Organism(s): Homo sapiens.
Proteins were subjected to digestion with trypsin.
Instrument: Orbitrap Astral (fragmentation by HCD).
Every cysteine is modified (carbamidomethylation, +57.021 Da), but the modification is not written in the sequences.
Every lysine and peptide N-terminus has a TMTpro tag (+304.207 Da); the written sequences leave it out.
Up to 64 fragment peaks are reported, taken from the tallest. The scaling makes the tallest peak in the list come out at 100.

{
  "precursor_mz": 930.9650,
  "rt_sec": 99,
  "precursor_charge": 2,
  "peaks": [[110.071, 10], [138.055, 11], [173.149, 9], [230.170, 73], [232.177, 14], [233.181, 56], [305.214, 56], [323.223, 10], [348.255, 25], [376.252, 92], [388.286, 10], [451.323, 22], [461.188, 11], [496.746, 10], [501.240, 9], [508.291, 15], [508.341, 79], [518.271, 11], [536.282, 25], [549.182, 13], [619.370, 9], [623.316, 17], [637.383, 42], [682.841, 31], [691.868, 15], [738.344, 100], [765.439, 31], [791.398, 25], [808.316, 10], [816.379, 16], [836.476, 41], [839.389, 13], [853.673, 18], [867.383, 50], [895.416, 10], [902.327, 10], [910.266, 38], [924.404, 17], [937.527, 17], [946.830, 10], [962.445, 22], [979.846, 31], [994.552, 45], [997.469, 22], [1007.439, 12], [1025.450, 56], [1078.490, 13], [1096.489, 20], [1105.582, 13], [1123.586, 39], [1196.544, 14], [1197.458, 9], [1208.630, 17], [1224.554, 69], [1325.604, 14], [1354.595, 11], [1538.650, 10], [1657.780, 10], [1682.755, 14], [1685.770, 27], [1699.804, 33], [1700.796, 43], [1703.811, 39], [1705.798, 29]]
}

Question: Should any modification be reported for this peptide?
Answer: None.

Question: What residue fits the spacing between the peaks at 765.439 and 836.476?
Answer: The observed gap, 71.037, agrees with the residue mass of alanine (A), 71.037.

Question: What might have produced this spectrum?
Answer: ACSDEGTAQEGK
How sure: secure

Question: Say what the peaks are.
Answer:
451.323: y1 +K
508.341: y2 +G
637.383: y3 +E
765.439: y4 +Q
836.476: y5 +A
937.527: y6 +T
994.552: y7 +G
1123.586: y8 +E
376.252: b1 +A
536.282: b2 +C
623.316: b3 +S
738.344: b4 +D
867.383: b5 +E
924.404: b6 +G
1025.450: b7 +T
1096.489: b8 +A
1224.554: b9 +Q
619.370: y3-H2O
1105.582: y8-H2O
518.271: b2-H2O
1007.439: b7-H2O
1078.490: b8-H2O
348.255: a1
508.291: a2
839.389: a5
305.214: intact tag

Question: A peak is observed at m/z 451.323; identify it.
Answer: For m/z 451.323, the assignment is y1: the last residue (K), charge 1+.

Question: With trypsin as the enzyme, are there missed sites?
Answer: No missed sites.

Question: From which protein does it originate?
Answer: MARCKS-related protein (MARCKSL1, P49006), residues 133 to 144.

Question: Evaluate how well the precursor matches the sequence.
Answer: With a calculated m/z of 930.9663, the error comes to -1.4 ppm.